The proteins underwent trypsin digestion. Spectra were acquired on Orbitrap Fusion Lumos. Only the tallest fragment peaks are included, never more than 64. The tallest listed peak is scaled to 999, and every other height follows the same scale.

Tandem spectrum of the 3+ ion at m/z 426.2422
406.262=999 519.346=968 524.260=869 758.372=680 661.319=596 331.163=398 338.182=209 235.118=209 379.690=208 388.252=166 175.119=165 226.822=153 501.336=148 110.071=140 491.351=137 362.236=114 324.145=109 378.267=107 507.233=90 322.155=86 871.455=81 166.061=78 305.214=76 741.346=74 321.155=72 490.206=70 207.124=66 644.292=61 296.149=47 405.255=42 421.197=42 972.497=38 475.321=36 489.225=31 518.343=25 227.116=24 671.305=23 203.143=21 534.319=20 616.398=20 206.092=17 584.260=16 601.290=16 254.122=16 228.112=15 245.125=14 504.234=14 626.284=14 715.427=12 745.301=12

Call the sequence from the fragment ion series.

Neutral mass 1275.705 Da (precursor m/z 426.2422, 3+).

Reading from the C-terminal end, the y series starts at water plus a proton (19.018):
y1 175.119: +156.101 = R
y2 338.182: +163.063 = Y
y3 524.260: +186.078 = W
y4 661.319: +137.059 = H
y5 758.372: +97.053 = P
y6 871.455: +113.083 = L/I
The whole peptide (MH+) lies 405.26 above the last y ion, matching T with the terminal +304.21

Beginning at a proton (1.007), read the b ions from the N-terminus:
b1 406.262: +405.255 = T with the terminal +304.21
b2 519.346: +113.084 = L/I
b3 616.398: +97.052 = P

Spectrum assigned to [TMTpro]-TIPHWYR (calc. 1275.705 Da). Note that the steps do not separate L from I.

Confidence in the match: confident, 99%
Fragment assignments:
175.119 y_1
338.182 y_2
524.260 y_3
661.319 y_4
331.163 y_4 2+
758.372 y_5
379.690 y_5 2+
871.455 y_6
406.262 b_1
519.346 b_2
616.398 b_3
321.155 y_2-NH3
507.233 y_3-NH3
254.122 y_3-NH3 2+
644.292 y_4-NH3
741.346 y_5-NH3
501.336 b_2-H2O
378.267 a_1
491.351 a_2
207.124 int PH-CO
235.118 int PH
296.149 int HW-CO
324.145 int HW
421.197 int PHW
584.260 int PHWY
110.071 Imm-H
305.214 cleaved tag